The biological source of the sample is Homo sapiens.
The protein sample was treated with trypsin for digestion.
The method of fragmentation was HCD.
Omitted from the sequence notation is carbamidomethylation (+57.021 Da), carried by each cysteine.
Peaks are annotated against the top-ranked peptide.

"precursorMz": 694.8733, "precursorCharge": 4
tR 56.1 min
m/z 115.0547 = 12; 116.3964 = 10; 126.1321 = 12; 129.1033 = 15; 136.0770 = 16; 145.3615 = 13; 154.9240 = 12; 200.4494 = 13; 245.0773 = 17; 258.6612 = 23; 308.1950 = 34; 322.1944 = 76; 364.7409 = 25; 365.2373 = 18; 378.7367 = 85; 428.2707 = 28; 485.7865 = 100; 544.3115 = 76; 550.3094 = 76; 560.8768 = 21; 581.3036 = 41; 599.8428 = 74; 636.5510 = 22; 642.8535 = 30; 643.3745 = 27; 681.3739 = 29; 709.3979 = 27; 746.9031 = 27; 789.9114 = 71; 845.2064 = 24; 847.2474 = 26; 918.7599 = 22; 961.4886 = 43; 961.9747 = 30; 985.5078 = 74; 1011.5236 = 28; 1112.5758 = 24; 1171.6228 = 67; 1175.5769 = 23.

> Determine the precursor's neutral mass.
Applying (m/z − 1.00728) × 4 yields 2775.464 Da.

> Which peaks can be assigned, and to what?
mz,ion
581.3036,y5
709.3979,y6 +K
985.5078,y8 +FE
1171.6228,y10 +SV
642.8535,y11++ +L
789.9114,y13++ +YM
961.4886,y16++ +DEV
544.3115,b4
643.3745,b5 +V
322.1944,b5++
378.7367,b6++ +I
428.2707,b7++ +V
485.7865,b8++ +D
550.3094,b9++ +E
599.8428,b10++ +V
681.3739,b11++ +Y
746.9031,b12++ +M
245.0773,int. DE
136.0770,imm. Y

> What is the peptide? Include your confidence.
HRLHVIVDEVYMLSVFEKSVGYR - 0.99

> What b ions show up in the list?
b4, b5, b6, b7, b8, b9, b10, b11 and b12.